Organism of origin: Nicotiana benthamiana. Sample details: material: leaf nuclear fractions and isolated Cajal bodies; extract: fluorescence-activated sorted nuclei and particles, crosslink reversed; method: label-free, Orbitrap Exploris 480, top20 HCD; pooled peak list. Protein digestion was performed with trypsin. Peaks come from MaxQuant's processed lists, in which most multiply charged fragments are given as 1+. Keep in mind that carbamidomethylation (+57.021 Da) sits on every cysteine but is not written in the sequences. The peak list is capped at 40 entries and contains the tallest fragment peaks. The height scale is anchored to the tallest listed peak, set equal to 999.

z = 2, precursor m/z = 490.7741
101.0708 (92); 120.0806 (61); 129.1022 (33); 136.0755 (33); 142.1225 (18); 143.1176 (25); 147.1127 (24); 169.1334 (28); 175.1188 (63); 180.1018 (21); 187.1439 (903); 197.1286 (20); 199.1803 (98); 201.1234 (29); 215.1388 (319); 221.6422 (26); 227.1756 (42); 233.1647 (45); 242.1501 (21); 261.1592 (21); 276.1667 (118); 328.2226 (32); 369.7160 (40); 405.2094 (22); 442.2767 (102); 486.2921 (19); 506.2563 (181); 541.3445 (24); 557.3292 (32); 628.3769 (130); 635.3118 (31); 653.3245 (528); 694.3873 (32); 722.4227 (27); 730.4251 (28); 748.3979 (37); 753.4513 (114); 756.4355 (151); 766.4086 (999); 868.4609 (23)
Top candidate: TIIFTETR
How sure: 0.99
Also possible: n/a
Chemical formula: C44H73N11O14
Explained intensity: 77%
Observed mass: 979.534 Da
Residues whose order the peaks leave open: T1-I2
Explained peaks:
mz,ion
175.12,y1
276.17,y2
405.21,y3
506.26,y4
653.32,y5
766.41,y6
215.14,b2
328.22,b3
635.31,y5-18
748.40,y6-18
197.13,b2-18
187.14,a2
199.18,II-28 internal
227.18,II internal
233.16,IF-28 internal
261.16,IF internal
120.08,Imm-F